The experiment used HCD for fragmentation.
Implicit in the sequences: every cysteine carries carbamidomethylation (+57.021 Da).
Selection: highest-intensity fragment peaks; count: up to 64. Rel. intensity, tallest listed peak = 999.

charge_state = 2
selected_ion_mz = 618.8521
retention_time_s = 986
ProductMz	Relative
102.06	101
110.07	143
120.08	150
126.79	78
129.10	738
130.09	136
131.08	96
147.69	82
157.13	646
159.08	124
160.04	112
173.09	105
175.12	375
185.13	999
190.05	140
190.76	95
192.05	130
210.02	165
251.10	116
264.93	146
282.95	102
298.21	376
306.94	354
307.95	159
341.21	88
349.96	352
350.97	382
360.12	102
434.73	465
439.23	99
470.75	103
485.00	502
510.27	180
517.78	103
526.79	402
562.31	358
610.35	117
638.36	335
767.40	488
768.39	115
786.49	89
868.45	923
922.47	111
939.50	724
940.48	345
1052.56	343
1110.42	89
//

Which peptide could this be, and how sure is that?
LALATEKARYT (very high)

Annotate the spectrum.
[(439.23, "y3"), (510.27, "y4"), (638.36, "y5"), (767.40, "y6"), (868.45, "y7"), (434.73, "y7++"), (939.50, "y8"), (526.79, "y9++"), (562.31, "y10++"), (185.13, "b2"), (298.21, "b3"), (102.06, "y1-H2O"), (922.47, "y8-NH3"), (517.78, "y9-H2O++"), (157.13, "a2"), (173.09, "AT internal")]

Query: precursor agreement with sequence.
We calculate m/z 618.8510, so the error is +1.8 ppm.

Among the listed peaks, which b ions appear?
b2 and b3.

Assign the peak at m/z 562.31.
At m/z 562.31 the ion is y10++, which denotes the last 10 residues (ALATEKARYT), charge 2+.

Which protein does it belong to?
Outer dynein arm-docking complex subunit 2 (ODAD2, Q5T2S8), residues 1034 to 1044.